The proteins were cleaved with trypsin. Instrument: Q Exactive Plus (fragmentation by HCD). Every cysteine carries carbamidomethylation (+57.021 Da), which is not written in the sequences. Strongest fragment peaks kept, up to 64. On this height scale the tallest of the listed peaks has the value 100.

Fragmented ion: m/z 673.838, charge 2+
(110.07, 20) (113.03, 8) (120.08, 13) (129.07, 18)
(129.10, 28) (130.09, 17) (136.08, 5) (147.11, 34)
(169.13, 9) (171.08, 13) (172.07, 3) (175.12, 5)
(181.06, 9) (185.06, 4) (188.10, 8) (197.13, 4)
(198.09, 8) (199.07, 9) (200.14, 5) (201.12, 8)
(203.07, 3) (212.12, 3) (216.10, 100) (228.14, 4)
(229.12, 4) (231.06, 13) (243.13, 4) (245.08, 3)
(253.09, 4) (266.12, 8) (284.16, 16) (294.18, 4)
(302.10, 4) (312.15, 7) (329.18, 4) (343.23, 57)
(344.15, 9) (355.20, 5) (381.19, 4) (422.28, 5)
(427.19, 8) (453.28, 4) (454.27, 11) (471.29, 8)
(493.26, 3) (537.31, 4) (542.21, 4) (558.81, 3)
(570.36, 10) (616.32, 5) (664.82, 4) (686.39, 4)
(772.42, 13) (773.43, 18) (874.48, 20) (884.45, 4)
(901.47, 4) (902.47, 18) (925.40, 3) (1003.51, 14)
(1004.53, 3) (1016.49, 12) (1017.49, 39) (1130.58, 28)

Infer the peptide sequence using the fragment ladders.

Taking the precursor at m/z 673.838 with its charge of 2+, we get a neutral mass of 1345.661 Da.

y series | from C-terminus | start H2O + H+ (19.018):
y1 147.11: +128.09 = K
y2 294.18: +147.07 = F
y3 422.28: +128.10 = K
y4 537.31: +115.03 = D
y? 874.48: +337.17 = an unresolved gap
y? 1003.51: +129.03 = E
From: last y ion; to: whole peptide (MH+); difference: 343.16 = an unresolved gap

The b ions, taken from the N-terminus, build up from a proton (1.007):
b2 231.06: +230.05 = maybe D + D
b3 344.15: +113.09 = L/I
b? 925.40: +581.25 = an unresolved gap
Whole peptide (MH+, less water) minus the last b ion: 403.26 = an unresolved gap

Partial sequence: [gap 230.05]LE[gap 337.17]DKFK. I and L are not distinguished.

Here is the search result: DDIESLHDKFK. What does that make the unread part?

DD weighs 230.054, for the gap of 230.05.
SLH weighs 337.175, for the gap of 337.17.
Peptide mass: 1345.651 Da (calculated).

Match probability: 0.90
Interpreted peaks: imm. H (110.07), imm. F (120.08), y1-H2O (129.10), y1-NH3 (130.09), y1 (147.11), a2 (203.07), b2 (231.06), y2 (294.18), b3 (344.15), HDK internal (381.19), y3 (422.28), y8-H2O(2+) (493.26), y4 (537.31), b5-H2O (542.21), y9(2+) (558.81), y10(2+) (616.32), precursor-H2O(2+) (664.82), y7 (874.48), b8 (925.40), y8 (1003.51)